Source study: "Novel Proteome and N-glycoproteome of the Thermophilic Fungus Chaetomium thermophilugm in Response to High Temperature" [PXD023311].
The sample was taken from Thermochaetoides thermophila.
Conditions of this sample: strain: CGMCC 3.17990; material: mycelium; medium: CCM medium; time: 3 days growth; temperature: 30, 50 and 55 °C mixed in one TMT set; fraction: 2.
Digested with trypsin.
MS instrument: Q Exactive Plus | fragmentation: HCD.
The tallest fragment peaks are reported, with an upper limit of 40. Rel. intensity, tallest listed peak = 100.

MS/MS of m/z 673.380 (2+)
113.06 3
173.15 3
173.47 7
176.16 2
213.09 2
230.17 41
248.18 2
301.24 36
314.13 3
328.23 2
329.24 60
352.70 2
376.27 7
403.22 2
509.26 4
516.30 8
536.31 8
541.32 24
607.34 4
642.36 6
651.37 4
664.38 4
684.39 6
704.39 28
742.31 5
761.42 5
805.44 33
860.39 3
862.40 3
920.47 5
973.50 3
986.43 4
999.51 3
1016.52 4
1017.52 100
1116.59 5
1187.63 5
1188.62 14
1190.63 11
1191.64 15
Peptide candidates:
1. [+229.1629]-VPDTPAC[+57.0215]K[+229.1629], almost certain
Modified residues: a TMT 6/10/11-plex tag on the N-terminus, carbamidomethylation on C7 and a TMT 6/10/11-plex tag on K8 | Elemental formula: C53[13C]8H102N12[15N]2O17S | Monoisotopic mass: 1344.7477 Da | Matched intensity: 77% | Backbone bonds with an ion: 7 of 7 | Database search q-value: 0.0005 | From protein: Phosphatase-like protein (CTHT_0029560, G0S8E1) | Organism: Chaetomium thermophilum | Measured neutral mass: 1344.745 Da
Explained peaks: y1 (376.27); y2 (536.31); y3 (607.34); y4 (704.39); y4^2+ (352.70); y5 (805.44); y5^2+ (403.22); y6 (920.47); y7 (1017.52); y7^2+ (509.26); b1 (329.24); b3 (541.32); b4 (642.36); y7-18 (999.51); a1 (301.24); precursor-18^2+ (664.38); internal-PD (213.09); internal-PDT (314.13); whole tag (230.17)